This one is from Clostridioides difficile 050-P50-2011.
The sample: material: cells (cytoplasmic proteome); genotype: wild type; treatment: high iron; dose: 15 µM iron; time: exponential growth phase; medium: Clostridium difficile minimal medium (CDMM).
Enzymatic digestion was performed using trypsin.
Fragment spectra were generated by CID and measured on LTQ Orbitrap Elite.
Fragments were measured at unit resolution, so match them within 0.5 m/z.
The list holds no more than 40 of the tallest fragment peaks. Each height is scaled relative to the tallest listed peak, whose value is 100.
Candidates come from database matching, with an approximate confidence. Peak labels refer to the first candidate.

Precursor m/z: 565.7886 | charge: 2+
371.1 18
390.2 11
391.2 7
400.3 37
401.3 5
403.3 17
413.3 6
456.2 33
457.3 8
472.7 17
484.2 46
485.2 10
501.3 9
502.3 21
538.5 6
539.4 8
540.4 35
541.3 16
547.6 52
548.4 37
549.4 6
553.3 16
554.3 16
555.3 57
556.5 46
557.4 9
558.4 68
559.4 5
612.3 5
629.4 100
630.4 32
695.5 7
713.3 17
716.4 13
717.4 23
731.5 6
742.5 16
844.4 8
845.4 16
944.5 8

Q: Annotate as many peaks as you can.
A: y4 at 400.3 | y5 +T at 501.3 | y6 +G at 558.4 | y7 +A at 629.4 | y8 +I at 742.5 | b5 at 502.3 | b8 +AGT at 731.5 | b4-H2O at 371.1 | b5-H2O at 484.2 | b6-H2O at 555.3 | b8-H2O at 713.3 | y4 M+1 at 401.3 | b5-H2O M+1 at 485.2 | y6 M+1 at 559.4

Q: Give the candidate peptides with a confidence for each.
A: ESGDIAGTPGVK
Estimated confidence: confident
Alternative assignments: none in contention

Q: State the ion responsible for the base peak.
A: Assignment for m/z 629.4: y7, i.e. the last 7 residues (AGTPGVK), charge 1+.

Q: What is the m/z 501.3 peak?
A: m/z 501.3, ion y5, the last 5 residues (TPGVK), charge 1+.